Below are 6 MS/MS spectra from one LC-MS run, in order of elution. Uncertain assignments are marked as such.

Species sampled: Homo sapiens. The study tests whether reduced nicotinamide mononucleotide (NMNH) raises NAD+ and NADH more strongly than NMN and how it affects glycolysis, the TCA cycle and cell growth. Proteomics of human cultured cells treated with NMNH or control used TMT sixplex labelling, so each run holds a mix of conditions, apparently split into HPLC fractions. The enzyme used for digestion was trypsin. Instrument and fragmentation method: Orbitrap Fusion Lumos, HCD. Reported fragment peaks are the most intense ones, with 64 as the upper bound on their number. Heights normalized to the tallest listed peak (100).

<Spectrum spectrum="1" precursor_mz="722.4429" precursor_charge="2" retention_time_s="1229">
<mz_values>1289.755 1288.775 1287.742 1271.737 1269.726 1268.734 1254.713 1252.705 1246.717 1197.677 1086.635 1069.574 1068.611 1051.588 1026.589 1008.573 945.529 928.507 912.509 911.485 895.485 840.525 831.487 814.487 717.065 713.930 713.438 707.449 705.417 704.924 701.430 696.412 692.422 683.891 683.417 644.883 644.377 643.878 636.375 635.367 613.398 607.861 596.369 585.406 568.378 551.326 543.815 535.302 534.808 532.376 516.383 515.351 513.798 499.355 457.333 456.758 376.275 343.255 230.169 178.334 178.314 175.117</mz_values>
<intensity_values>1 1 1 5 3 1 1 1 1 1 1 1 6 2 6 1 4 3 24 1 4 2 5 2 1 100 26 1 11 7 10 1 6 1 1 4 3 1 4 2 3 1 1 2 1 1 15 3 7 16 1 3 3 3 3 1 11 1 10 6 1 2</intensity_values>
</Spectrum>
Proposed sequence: [TMT6plex]-LRNPSDRK[TMT6plex]
Est. probability: 0.95
Modifications: a TMT 6/10/11-plex tag on the N-terminus and a TMT 6/10/11-plex tag on K8; Explained intensity: 65%; Species: Homo sapiens
Ion assignments:
230.169: cleaved tag
343.255: b1
376.275: y1
456.758: b6^2+
499.355: b2
515.351: y2-NH3
532.376: y2
534.808: b7^2+
585.406: a3
596.369: b3-NH3
613.398: b3
713.438: precursor-H2O^2+
713.930: precursor-NH3^2+
831.487: y5
895.485: b6-NH3
912.509: b6
928.507: y6-NH3
945.529: y6
1051.588: b7-NH3
1068.611: b7

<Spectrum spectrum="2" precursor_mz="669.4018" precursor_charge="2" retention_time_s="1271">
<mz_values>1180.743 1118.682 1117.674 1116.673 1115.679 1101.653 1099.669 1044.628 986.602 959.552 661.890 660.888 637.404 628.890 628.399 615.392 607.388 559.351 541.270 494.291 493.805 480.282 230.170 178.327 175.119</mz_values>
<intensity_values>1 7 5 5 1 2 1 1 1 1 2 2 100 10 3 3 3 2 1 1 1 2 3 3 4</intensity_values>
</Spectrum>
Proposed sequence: [TMT6plex]-M[Oxidation]K[TMT6plex]ASGTLR
Est. probability: 0.60
Ion assignments:
175.119: y1
230.170: cleaved tag
637.404: precursor-CH4SO^2+
660.888: precursor-NH3^2+
986.602: b6-CH4SO

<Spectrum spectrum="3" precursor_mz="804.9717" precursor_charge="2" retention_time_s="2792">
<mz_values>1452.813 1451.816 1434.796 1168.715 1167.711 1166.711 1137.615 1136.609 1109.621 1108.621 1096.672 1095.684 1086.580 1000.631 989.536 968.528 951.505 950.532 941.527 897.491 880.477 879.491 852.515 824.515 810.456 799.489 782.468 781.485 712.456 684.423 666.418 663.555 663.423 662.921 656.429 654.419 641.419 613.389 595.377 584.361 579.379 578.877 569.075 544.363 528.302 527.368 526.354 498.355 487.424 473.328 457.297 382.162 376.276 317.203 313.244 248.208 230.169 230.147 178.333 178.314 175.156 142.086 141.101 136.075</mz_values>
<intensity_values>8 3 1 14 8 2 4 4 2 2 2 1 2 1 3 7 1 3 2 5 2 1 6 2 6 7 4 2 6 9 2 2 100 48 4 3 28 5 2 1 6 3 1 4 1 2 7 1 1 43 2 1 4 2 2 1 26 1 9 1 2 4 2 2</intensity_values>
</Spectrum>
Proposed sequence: [Acetyl]-PEPSK[TMT6plex]SAPAPK[TMT6plex]
Est. probability: 0.99
Modifications: acetylation on the N-terminus, a TMT 6/10/11-plex tag on K5 and a TMT 6/10/11-plex tag on K11; Explained intensity: 38%
Ion assignments:
230.169: cleaved tag
376.276: y1
473.328: y2
526.354: y3-H2O
544.363: y3
578.877: y7^2+
613.389: y8-H2O^2+
641.419: y4
712.456: y5
781.485: y6-H2O
782.468: y6-NH3
799.489: y6
810.456: b5
897.491: b6
951.505: b7-NH3
968.528: b7
1108.621: a9
1109.621: a9 isotope
1136.609: b9
1137.615: b9 isotope

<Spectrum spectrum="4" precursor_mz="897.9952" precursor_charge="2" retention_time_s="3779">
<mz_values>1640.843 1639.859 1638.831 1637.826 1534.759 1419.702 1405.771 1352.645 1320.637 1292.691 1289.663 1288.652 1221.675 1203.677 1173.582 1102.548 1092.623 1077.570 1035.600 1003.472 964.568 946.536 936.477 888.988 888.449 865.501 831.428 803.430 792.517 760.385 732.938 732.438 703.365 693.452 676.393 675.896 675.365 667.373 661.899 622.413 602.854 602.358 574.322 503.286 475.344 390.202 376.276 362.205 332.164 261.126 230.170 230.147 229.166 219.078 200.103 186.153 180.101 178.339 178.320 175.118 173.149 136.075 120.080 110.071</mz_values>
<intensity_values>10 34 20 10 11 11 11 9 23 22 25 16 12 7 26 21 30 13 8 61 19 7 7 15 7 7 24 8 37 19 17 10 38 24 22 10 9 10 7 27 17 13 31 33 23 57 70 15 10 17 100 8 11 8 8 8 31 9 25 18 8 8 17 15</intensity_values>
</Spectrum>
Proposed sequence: [TMT6plex]-C[Carbamidomethyl]LAEGAGDVAFVK[TMT6plex]
Est. probability: 0.99
Modifications: a TMT 6/10/11-plex tag on the N-terminus, carbamidomethylation on C1 and a TMT 6/10/11-plex tag on K13; Explained intensity: 63%; Species: Homo sapiens
Ion assignments:
120.080: Imm-F
230.170: cleaved tag
362.205: a1
376.276: y1
390.202: b1
475.344: y2
503.286: b2
574.322: b3
622.413: y3
675.365: a4
693.452: y4
703.365: b4
760.385: b5
792.517: y5
803.430: a6
831.428: b6
888.449: b7
888.988: precursor-H2O^2+
964.568: y7
1003.472: b8
1035.600: y8
1092.623: y9
1102.548: b9
1173.582: b10
1221.675: y10
1292.691: y11
1320.637: b11
1405.771: y12
1419.702: b12

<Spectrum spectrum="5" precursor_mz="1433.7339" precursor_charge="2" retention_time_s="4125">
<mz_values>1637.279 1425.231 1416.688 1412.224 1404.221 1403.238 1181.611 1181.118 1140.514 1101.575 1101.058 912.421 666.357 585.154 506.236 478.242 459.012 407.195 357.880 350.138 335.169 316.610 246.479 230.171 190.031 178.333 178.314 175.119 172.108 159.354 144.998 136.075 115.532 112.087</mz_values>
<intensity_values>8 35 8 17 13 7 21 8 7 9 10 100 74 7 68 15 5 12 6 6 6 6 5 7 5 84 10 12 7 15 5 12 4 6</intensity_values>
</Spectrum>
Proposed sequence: [Acetyl]-SYGRPPPDVEGMTSLK[TMT6plex]VDNLTYR
Est. probability: 0.90
Modifications: acetylation on the N-terminus and a TMT 6/10/11-plex tag on K16; Explained intensity: 62%; Species: Homo sapiens
Ion assignments:
112.087: Imm-R-NH3
136.075: Imm-Y
175.119: y1
230.171: cleaved tag
350.138: b3
407.195: internal PPPD
478.242: a4
506.236: b4
666.357: y5
912.421: b8
1101.058: b18^2+
1181.118: y19^2+
1181.611: y19^2+ isotope
1425.231: precursor-NH3^2+

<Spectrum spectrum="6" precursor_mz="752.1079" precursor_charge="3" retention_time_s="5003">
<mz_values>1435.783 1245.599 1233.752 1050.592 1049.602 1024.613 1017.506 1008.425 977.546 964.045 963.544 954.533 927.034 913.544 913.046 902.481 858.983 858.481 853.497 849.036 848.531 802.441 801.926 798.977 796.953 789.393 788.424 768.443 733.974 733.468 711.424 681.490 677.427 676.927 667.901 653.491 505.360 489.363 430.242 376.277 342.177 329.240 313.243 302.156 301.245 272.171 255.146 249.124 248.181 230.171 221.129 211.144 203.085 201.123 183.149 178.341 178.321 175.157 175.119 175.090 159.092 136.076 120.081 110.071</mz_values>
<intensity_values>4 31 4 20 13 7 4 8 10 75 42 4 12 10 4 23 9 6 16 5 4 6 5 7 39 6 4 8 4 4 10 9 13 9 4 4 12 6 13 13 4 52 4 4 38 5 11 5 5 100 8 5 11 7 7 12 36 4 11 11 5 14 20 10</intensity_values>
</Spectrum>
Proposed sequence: [TMT6plex]-VPILK[TMT6plex]PMDLMVEASPR
Est. probability: 0.99
Modifications: a TMT 6/10/11-plex tag on the N-terminus and a TMT 6/10/11-plex tag on K5; Explained intensity: 58%; Species: Homo sapiens
Ion assignments:
175.119: y1
230.171: cleaved tag
255.146: y2-NH3
272.171: y2
301.245: a1
329.240: b1
342.177: y3-NH3
430.242: y4
505.360: b5^2+
676.927: b8^2+
677.427: b8^2+ isotope
681.490: internal PILK[TMT6plex]
733.468: b9^2+
733.974: b9^2+ isotope
789.393: y7
798.977: b10^2+
801.926: y12^2+
848.531: b11^2+
849.036: b11^2+ isotope
858.481: y13^2+
858.983: y13^2+ isotope
902.481: y8
913.046: b12^2+
954.533: y15-H2O^2+
963.544: y15^2+
964.045: y15^2+ isotope
1017.506: y9
1245.599: y11